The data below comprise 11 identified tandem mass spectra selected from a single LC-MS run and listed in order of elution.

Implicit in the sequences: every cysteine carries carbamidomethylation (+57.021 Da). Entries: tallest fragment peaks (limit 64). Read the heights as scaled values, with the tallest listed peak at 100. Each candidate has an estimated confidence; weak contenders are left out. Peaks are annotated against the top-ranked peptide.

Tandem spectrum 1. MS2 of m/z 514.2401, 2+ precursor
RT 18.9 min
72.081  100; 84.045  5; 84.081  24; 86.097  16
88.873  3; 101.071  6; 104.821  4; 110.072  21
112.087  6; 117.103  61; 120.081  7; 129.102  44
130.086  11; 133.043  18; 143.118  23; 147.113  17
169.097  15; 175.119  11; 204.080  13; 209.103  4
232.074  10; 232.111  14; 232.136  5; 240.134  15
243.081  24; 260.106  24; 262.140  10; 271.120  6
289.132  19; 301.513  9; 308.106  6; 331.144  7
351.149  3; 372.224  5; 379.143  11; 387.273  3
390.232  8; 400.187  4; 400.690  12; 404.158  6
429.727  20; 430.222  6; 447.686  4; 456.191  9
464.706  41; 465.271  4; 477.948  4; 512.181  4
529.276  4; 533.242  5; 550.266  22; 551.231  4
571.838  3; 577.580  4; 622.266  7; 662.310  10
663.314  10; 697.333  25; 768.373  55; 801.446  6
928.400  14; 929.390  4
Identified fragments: 72.081 imm. V | 768.373 y6 | 129.102 y1-18 | 464.706 y7^2 | 697.333 y5 | 84.081 imm. K-17 | 260.106 b2 | 550.266 y4 | 289.132 int. CK | 133.043 imm. C(cam) | 147.113 y1 | 928.400 y7 | 232.111 a2 | 204.080 int. CA-28 | 130.086 y1-17 | 379.143 int. CAF | 232.074 int. CA | 262.140 y2 | 456.191 y7-17^2 | 390.232 y3 | 331.144 b3 | 120.081 imm. F | 404.158 int. CKD | 308.106 int. FC | 533.242 y4-17 | 372.224 y3-18 | 551.231 int. FCKD
Sequence: VCAFCKDK
Estimated confidence: 99%
Could also be: n/a

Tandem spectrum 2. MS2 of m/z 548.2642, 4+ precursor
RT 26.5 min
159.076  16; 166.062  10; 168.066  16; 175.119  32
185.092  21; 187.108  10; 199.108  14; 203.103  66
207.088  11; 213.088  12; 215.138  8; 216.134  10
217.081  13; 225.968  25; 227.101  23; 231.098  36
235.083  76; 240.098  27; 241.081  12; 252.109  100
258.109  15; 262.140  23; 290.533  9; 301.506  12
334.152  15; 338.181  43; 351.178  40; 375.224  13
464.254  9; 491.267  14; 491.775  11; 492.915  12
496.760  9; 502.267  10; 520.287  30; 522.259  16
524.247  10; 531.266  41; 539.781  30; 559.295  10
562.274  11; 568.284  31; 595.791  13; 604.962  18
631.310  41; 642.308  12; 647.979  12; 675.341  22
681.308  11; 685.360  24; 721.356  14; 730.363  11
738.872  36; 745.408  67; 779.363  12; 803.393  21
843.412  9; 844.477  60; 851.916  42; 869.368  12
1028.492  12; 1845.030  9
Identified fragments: 203.103 a2 | 338.181 y6^2 | 851.916 y16^2 | 531.266 y10^2 | 631.310 y12^2 | 738.872 y14^2 | 231.098 b2 | 175.119 y1 | 568.284 y16^3 | 240.098 int. AEG-18 | 675.341 y6 | 803.393 y15^2 | 522.259 y10-18^2 | 258.109 int. AEG | 595.791 y11^2 | 642.308 int. PESKAE | 213.088 b2-18 | 492.915 y14^3 | 730.363 y14-17^2 | 843.412 y16-17^2
Sequence: TEEQPESKAETAVDSAEGRR
Estimated confidence: 90%
Could also be: n/a
Apparently also in the isolation window: NHVLEQLDK/2 at m/z 548.30, with 252.109 b2 | 262.140 y2 | 351.178 b3 | 375.224 y3 | 745.408 y6 | 844.477 y7

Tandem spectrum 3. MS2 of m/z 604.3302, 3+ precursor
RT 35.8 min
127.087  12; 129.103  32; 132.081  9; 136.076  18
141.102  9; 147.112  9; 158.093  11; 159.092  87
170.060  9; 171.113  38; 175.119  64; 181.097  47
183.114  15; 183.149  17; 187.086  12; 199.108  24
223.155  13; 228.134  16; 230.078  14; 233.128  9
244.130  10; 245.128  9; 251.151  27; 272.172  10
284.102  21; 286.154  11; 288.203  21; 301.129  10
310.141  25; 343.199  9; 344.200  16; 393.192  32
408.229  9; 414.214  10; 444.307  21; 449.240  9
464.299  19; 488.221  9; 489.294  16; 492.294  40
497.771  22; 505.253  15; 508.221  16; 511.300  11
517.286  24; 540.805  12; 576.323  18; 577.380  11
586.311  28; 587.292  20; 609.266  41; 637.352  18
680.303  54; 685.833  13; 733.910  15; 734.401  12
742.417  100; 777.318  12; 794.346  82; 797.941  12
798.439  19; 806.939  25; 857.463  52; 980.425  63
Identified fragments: 742.417 y12^2 | 175.119 y1 | 857.463 y14^2 | 181.097 b2-18 | 171.113 a2 | 806.939 y13^2 | 310.141 b3-18 | 199.108 b2 | 444.307 y3 | 288.203 y2 | 798.439 y13-18^2 isotope | 637.352 y10^2 | 733.910 y12-17^2 | 797.941 y13-18^2 | 158.093 y1-17
Sequence: PTEPLSQKEIEDRLR
Estimated confidence: 99%
Could also be: n/a

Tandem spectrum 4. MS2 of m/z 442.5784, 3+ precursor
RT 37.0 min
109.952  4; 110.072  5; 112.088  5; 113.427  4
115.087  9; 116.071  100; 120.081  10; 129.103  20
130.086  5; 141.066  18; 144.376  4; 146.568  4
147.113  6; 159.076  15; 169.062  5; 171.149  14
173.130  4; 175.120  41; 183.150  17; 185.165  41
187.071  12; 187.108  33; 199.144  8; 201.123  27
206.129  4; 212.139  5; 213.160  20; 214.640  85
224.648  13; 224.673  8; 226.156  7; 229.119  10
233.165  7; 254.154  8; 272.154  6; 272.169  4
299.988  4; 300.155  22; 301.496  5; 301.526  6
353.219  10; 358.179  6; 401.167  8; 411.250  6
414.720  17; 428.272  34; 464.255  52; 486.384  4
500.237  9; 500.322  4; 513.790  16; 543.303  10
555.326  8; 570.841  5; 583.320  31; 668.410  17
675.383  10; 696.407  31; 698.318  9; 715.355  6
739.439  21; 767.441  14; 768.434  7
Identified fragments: 214.640 y3^2 | 464.255 y8^2 | 175.120 y1 | 428.272 y3 | 300.155 b3 | 414.720 y7^2 | 513.790 y9^2 | 159.076 a2 | 187.071 b2 | 543.303 y4 | 698.318 y6-17 | 401.167 int. LGDD | 358.179 y6^2 | 272.154 y4^2 | 411.250 y3-17 | 715.355 y6 | 112.088 imm. R-17 | 169.062 b2-18 | 206.129 y3-17^2
Sequence: ADLVVLGDDPRR
Estimated confidence: 99%
Could also be: n/a

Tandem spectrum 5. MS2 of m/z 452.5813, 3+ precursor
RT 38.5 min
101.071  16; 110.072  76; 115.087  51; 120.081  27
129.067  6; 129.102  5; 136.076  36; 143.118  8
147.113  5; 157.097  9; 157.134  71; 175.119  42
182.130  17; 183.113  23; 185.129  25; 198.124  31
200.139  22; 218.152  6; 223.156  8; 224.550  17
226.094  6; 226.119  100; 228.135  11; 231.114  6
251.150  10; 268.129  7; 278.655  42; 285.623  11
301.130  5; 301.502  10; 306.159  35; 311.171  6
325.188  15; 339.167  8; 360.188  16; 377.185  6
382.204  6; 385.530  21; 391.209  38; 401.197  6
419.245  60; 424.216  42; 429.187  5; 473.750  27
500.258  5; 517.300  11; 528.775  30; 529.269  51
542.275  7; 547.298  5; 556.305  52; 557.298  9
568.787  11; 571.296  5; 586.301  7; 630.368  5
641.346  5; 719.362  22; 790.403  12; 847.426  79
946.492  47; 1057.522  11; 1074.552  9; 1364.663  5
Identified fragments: 226.119 int. PQ | 847.426 y7 | 110.072 imm. H | 157.134 a2 | 419.245 y3 | 556.305 y4 | 529.269 y9-17^2 | 946.492 y8 | 424.216 y7^2 | 175.119 y1 | 278.655 y4^2 | 391.209 y10^3 | 136.076 imm. Y | 306.159 y2 | 198.124 int. PQ-28 | 473.750 y8^2 | 185.129 b2 | 719.362 y5 | 200.139 int. QV-28 | 101.071 imm. Q | 360.188 y5^2 | 325.188 int. PQV | 790.403 y6 | 1057.522 y9-17 | 228.135 int. QV | 251.150 int. HL | 157.097 int. VG | 1074.552 y9 | 223.156 int. HL-28 | 586.301 y10^2 | 129.067 int. GA | 129.102 int. VG-28 | 301.130 int. YH | 429.187 int. GAYH
Sequence: LAPQVGAYHLMR
Estimated confidence: 99%
Could also be: n/a

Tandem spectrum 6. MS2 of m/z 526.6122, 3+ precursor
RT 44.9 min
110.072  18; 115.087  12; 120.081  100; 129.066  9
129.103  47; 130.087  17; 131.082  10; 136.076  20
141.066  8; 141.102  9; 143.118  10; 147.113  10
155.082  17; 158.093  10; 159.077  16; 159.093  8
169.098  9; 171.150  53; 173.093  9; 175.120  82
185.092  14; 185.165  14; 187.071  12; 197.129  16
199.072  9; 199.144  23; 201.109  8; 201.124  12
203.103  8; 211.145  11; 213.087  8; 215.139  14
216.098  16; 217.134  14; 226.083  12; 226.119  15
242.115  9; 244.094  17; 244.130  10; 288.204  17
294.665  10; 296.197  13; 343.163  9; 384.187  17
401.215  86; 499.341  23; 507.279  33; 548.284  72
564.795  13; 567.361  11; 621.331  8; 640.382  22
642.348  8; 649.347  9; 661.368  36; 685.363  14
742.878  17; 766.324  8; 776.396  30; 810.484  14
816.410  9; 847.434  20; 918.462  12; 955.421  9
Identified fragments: 120.081 imm. F | 401.215 y3 | 175.120 y1 | 548.284 y4 | 171.150 a2 | 661.368 y5 | 776.396 y6 | 199.144 b2 | 847.434 y7 | 384.187 y3-17 | 155.082 int. TA-18 | 159.077 int. TG | 226.119 int. TAA-18 | 185.092 int. TT-18 | 201.124 int. VT | 187.071 int. AD | 918.462 y8 | 158.093 y1-17 | 131.082 int. TG-28 | 244.130 int. TAA | 173.093 int. TA | 141.066 int. TG-18 | 203.103 int. TT | 201.109 y3^2 | 642.348 b7-18
Sequence: VVTTGTTAADLFPER
Estimated confidence: 99%
Could also be: n/a

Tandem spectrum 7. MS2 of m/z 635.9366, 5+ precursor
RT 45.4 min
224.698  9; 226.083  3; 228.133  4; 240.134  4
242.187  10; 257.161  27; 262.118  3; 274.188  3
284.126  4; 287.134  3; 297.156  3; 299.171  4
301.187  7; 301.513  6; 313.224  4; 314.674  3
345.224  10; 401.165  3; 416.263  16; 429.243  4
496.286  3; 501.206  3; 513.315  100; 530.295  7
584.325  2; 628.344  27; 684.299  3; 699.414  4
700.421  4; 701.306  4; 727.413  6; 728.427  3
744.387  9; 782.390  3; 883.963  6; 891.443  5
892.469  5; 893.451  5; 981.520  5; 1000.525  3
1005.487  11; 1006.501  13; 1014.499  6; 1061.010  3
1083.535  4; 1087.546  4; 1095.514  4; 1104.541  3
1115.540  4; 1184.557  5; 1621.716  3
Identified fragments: 513.315 y5 | 628.344 y6 | 257.161 y5^2 | 416.263 y4 | 242.187 b2 | 345.224 y3 | 727.413 y7 | 981.520 b19^2 | 240.134 int. PAA | 284.126 int. DPA | 313.224 b3 | 401.165 int. IGDD | 262.118 int. GGF | 496.286 y5-17 | 274.188 y2 | 314.674 y6^2
Sequence: LKAAASKAEEFTTGGFRPVIGDDSVDPAAVR
Estimated confidence: 90%
Could also be: n/a
Apparently also in the isolation window: SLEENQVVNFDVTQGPK/3 at m/z 635.32, with 301.187 y3 | 429.243 y4 | 530.295 y5 | 701.306 b6 | 744.387 y7

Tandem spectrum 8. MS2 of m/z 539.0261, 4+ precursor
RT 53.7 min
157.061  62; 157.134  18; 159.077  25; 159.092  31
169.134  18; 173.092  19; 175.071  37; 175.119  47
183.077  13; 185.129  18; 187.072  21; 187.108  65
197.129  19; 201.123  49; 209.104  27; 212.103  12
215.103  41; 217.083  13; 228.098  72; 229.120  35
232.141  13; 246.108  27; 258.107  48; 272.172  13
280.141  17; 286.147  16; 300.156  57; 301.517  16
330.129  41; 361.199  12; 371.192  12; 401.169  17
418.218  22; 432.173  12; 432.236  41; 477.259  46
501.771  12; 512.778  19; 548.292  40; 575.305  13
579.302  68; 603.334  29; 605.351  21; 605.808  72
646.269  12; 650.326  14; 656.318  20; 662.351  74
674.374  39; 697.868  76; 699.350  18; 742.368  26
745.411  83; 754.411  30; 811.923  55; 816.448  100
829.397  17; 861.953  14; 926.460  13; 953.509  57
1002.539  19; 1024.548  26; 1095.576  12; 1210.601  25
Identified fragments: 816.448 y8 | 745.411 y7 | 697.868 y14^2 | 662.351 y13^2 | 228.098 b3-18 | 605.808 y12^2 | 187.108 int. DV-28 | 157.061 b2-18 | 300.156 int. DLA | 953.509 y9 | 811.923 y16^2 | 201.123 int. DL-28 | 258.107 int. AAD | 175.119 y1 | 477.259 y9^2 | 330.129 int. DVD | 215.103 int. DV | 548.292 y11^2 | 674.374 y6 | 175.071 b2 | 229.120 int. DL | 159.092 imm. W | 754.411 y15^2 | 603.334 y5 | 246.108 b3 | 209.104 int. AH | 1024.548 y10 | 159.077 int. SA | 1210.601 y12 | 418.218 y3 | 187.072 int. AD | 512.778 y10^2 | 157.134 int. LA-28 | 185.129 int. LA | 280.141 int. AAH | 401.169 int. ADVD | 232.141 y2 | 432.173 b5 | 646.269 b7 | 1095.576 y11 | 371.192 int. ALDA
Sequence: SSAADVDLALDAAHAAAGKWGR
Estimated confidence: 99%
Could also be: n/a
Apparently also in the isolation window: TDERWPSYFAWR/3 at m/z 538.59, with 217.083 b2 | 361.199 y2 | 432.236 y3 | 579.302 y4 | 742.368 y5 | 829.397 y6

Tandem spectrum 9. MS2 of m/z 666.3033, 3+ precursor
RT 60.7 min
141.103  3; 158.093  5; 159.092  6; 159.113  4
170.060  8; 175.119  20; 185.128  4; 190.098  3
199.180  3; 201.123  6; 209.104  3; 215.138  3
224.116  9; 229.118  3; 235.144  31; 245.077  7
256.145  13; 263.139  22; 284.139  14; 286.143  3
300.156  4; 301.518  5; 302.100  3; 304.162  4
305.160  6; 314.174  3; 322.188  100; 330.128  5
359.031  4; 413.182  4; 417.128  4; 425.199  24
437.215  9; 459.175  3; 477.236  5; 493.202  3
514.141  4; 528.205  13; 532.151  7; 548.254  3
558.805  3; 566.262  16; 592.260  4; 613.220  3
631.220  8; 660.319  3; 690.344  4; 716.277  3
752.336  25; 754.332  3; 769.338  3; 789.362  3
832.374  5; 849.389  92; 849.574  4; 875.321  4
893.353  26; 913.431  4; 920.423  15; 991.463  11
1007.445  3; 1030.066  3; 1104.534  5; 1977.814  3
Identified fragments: 322.188 y2 | 849.389 y6 | 235.144 a2 | 893.353 b8 | 752.336 y5 | 425.199 y6^2 | 263.139 b2 | 175.119 y1 | 566.262 y4 | 920.423 y7 | 284.139 int. PW | 256.145 int. PW-28 | 991.463 y8 | 437.215 y3 | 245.077 int. DE | 159.092 imm. W | 305.160 y2-17 | 201.123 int. DL-28 | 158.093 y1-17 | 330.128 int. VDD | 477.236 b4 | 417.128 int. DDEG | 413.182 int. PWE | 592.260 b5 | 185.128 int. LA | 300.156 int. DLA | 302.100 int. DEG | 229.118 int. DL | 314.174 int. VVD | 459.175 int. VDDE
Sequence: YVVDDEGDLAAPWEDFR
Estimated confidence: 99%
Could also be: n/a

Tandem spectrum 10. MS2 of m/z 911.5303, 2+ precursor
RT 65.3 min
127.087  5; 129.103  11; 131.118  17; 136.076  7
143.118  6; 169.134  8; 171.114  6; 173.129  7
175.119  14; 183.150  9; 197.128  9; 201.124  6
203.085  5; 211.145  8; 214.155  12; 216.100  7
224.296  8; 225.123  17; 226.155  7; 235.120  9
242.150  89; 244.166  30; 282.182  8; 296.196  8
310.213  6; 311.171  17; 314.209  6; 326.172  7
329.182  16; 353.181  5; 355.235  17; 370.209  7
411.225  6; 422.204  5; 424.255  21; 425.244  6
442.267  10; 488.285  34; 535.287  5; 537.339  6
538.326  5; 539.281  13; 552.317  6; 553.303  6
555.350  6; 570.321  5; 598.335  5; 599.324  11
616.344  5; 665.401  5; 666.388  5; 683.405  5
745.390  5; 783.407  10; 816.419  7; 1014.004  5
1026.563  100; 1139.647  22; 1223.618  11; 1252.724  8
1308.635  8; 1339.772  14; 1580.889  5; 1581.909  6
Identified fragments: 1026.563 y9 | 242.150 b2 | 488.285 y4 | 244.166 y2 | 1139.647 y10 | 225.123 b2-17 | 355.235 b3 | 311.171 int. IQS-18 | 329.182 int. IQS | 1339.772 y12 | 539.281 int. PLAEQ | 214.155 a2 | 129.103 y1-18 | 599.324 y5-17 | 442.267 int. IQSL | 183.150 int. IP-28 | 211.145 int. IP | 1252.724 y11 | 296.196 int. SLI-18 | 282.182 int. PLA | 226.155 y2-18 | 216.100 int. QS | 173.129 int. SL-28 | 816.419 y7 | 370.209 int. QIQ | 314.209 int. SLI | 411.225 int. PLAE | 201.124 int. SL | 552.317 b5-18 | 553.303 b5-17 | 683.405 b6 | 616.344 y5 | 1580.889 y14 | 665.401 b6-18 | 745.390 y6 | 570.321 b5 | 666.388 b6-17
Sequence: LQIQSLIPLAEQPFPK
Estimated confidence: 99%
Could also be: n/a

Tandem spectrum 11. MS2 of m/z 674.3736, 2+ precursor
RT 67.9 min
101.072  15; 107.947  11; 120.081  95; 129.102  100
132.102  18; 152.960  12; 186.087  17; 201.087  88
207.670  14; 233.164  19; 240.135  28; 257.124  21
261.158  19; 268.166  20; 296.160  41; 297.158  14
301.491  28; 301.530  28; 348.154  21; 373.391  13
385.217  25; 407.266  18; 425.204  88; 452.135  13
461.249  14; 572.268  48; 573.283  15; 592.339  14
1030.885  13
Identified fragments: 120.081 imm. F | 425.204 b4 | 572.268 b5 | 296.160 b3 | 385.217 int. AGQK | 257.124 int. AGQ | 348.154 int. AEF | 268.166 a3 | 261.158 y2-18 | 407.266 y3 | 132.102 y1 | 101.072 imm. Q | 461.249 int. GQKF | 592.339 y5
Sequence: (pyro)-QLAEFLAGQKFI
Estimated confidence: 99%
Could also be: n/a

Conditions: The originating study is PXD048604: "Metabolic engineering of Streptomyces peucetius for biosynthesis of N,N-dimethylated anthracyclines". Source organism: Streptomyces peucetius subsp. caesius. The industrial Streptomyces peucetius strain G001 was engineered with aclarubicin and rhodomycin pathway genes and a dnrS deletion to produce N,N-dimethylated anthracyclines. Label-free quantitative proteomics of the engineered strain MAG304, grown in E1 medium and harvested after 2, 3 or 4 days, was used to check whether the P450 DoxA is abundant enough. Biomass lysed in SDS buffer, chloroform-methanol precipitation, RapiGest, DTT/iodoacetamide, trypsin digestion, StageTip C18 desalting; nanoLC (HSS T3 C18) on Q Exactive HF, positive DDA, MaxQuant LFQ. Digestion enzyme: trypsin. The fragmentation method was HCD, and the measurements were made on Q Exactive HF.